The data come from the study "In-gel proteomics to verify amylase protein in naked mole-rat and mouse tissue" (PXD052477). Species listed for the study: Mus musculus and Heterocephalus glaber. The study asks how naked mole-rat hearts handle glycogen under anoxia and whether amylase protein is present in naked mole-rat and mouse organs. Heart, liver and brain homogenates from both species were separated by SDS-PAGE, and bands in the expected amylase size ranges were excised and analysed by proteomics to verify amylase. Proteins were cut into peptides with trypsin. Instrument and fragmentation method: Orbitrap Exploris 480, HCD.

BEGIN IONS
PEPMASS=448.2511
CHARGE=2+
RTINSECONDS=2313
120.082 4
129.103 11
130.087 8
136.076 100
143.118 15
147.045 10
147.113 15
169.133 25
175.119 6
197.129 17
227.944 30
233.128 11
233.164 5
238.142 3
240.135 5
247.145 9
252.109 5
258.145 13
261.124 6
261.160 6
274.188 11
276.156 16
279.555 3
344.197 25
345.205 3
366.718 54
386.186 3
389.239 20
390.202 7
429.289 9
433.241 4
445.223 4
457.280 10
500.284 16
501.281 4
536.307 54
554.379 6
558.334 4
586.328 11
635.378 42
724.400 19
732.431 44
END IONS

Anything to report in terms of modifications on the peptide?
None.

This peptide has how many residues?
It has 7 residues.

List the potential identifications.
YPVFLEK
Match confidence: very high

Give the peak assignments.
120.082  imm F
129.103  y1-H2O
130.087  y1-NH3
136.076  imm Y
147.113  y1
169.133  internal PV-CO
197.129  internal PV
233.128  a2
233.164  internal FL-CO
247.145  internal VF
258.145  y2-H2O
261.124  b2
261.160  internal FL
276.156  y2
344.197  internal PVF
366.718  y6++
389.239  y3
390.202  internal FLE
457.280  internal PVFL
536.307  y4
586.328  internal PVFLE
635.378  y5
732.431  y6